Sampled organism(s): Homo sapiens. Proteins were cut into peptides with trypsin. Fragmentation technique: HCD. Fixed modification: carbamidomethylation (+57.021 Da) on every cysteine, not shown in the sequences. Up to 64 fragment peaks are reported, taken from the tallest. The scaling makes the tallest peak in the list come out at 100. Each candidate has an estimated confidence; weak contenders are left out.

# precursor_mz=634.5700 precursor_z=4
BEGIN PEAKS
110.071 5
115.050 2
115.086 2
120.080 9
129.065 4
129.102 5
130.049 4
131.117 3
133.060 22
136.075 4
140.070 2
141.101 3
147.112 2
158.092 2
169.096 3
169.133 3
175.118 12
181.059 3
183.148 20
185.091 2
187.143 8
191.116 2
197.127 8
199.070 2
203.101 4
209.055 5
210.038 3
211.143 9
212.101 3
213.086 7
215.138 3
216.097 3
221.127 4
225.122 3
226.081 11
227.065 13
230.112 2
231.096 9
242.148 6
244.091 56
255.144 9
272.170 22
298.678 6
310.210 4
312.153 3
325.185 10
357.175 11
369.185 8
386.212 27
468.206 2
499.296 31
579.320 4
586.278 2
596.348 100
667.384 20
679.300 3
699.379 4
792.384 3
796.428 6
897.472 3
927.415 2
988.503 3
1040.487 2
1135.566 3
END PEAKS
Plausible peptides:
- DQLQ(+0.98)TFSEEHPVLLTEAPLNPR (80%)
- DQLQTFSEEHPVLLTEAPLNPR at M+1 (10%)
The extra dalton could be deamidation or an isotope peak.
Species: Homo sapiens; Precursor neutral mass: 2534.251 Da
Interpreted peaks, taking the likeliest candidate: 175.118 y1, 272.170 y2, 386.212 y3, 499.296 y4, 596.348 y5, 298.678 y5++, 667.384 y6, 796.428 y7, 897.472 y8, 244.091 b2, 357.175 b3, 158.092 y1-NH3, 255.144 y2-NH3, 369.185 y3-NH3, 579.320 y5-NH3, 226.081 b2-H2O, 227.065 b2-NH3, 468.206 b4-H2O, 216.097 a2, 141.101 int(AP-CO), 169.096 int(AP), 169.133 int(PV-CO), 183.148 int(PL-CO), 187.143 int(LT-CO), 197.127 int(PV), 203.101 int(Q(+0.98)T-CO), 211.143 int(PL), 212.101 int(NP), 213.086 int(Q(+0.98)T-H2O), 215.138 int(LT), 231.096 int(Q(+0.98)T), 242.148 int(QL), 310.210 int(PVL), 325.185 int(PLN), 110.071 H immonium, 120.080 F immonium